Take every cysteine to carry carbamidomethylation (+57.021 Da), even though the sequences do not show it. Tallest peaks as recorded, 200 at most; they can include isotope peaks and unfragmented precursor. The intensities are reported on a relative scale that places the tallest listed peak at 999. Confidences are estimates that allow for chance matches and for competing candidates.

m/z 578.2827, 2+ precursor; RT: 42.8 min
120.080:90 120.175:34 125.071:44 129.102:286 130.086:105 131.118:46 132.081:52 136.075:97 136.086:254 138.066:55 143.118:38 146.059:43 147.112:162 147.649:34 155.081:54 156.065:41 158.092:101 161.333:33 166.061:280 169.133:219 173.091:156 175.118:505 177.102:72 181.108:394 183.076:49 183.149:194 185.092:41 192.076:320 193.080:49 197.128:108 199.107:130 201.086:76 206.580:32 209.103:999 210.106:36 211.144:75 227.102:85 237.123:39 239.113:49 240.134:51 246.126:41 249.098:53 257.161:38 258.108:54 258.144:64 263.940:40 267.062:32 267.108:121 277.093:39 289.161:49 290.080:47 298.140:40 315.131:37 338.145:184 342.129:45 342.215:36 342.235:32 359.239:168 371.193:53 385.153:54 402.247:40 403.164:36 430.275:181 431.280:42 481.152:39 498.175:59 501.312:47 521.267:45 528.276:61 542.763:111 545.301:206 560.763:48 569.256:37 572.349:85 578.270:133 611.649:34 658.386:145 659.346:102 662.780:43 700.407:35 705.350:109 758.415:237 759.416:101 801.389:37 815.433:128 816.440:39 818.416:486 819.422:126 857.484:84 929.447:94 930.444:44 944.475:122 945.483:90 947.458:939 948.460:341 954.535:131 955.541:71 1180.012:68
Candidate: AHECLGEALR, 0.99
Modified residues: only the fixed ones; Molecular formula: C47H78N16O16S; Monoisotopic mass: 1154.5502 Da; Source protein: Rho GTPase-activating protein 45 (ARHGAP45, Q92619); Protein positions: 150-159; Measured neutral mass: 1154.551 Da; Stretches of unproven order: G6-E7, A8-L9
What each peak is: 209.103 -> b2, 947.458 -> y8, 175.118 -> y1, 818.416 -> y7, 181.108 -> a2, 948.460 -> y8 M+1, 545.301 -> y5, 338.145 -> b3, 359.239 -> y3, 173.091 -> internal EA-CO, 658.386 -> y6, 819.422 -> y7 M+1, 267.108 -> internal HE, 542.763 -> y9²⁺, 158.092 -> y1-NH3, 929.447 -> y8-H2O, 201.086 -> internal EA, 528.276 -> y5-NH3, 498.175 -> b4, 258.108 -> internal GEA, 385.153 -> internal ECL-H2O, 249.098 -> internal HE-H2O, 371.193 -> internal LGEA, 239.113 -> internal HE-CO, 183.076 -> internal EA-H2O, 290.080 -> internal EC, 930.444 -> y8-H2O M+1, 801.389 -> y7-NH3, 403.164 -> internal ECL, 210.106 -> b2 M+1, 342.215 -> y3-NH3
Likely co-fragmented peptide: LPEDQAVINR (2+, m/z 577.81): 211.144 -> b2, 289.161 -> y2, 402.247 -> y3, 501.312 -> y4, 572.349 -> y5, 700.407 -> y6, 815.433 -> y7, 944.475 -> y8

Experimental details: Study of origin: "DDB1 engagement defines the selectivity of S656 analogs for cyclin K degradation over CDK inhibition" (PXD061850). Organism: Homo sapiens. Sample conditions: strain: OCI-AML5; material: cells. The proteins had been digested by trypsin. Instrument: Q Exactive HF (fragmentation by HCD).